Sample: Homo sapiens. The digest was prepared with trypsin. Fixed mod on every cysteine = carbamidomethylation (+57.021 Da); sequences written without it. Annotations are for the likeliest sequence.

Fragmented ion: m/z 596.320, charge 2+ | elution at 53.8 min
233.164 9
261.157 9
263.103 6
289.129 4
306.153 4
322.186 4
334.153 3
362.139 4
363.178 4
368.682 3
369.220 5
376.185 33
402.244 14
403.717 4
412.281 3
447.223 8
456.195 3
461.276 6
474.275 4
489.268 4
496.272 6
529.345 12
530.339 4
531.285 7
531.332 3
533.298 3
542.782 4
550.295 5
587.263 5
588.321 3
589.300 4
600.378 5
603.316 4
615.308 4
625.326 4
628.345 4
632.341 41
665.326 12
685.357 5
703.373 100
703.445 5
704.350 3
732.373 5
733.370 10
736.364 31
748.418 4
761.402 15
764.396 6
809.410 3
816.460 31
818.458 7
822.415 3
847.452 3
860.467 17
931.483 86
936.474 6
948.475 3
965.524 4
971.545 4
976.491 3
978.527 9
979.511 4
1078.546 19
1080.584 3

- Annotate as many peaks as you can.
  y(6) at 703.373; y(8) at 931.483; y(5) at 632.341; b(3) at 376.185; y(7) at 816.460; y(9) at 1078.546; y(3) at 402.244; b(2) at 261.157; a(2) at 233.164; internal-FDIA at 447.223; y(4) at 531.285; internal-FD at 263.103; a(4) at 461.276; y(6)-H2O at 685.357; y(5)-NH3 at 615.308; b(4) at 489.268

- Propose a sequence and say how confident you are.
  IFDIATELNR (prob. 0.99)

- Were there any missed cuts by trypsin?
  The peptide contains none.

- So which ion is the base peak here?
  m/z 703.373 corresponds to y(6), i.e. the last 6 residues (ATELNR), charge 1+.

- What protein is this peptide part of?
  Lipoamide acyltransferase component of branched-chain alpha-keto acid dehydrogenase complex, mitochondrial (DBT, P11182), residues 367 to 376.

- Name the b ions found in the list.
  b2, b3 and b4.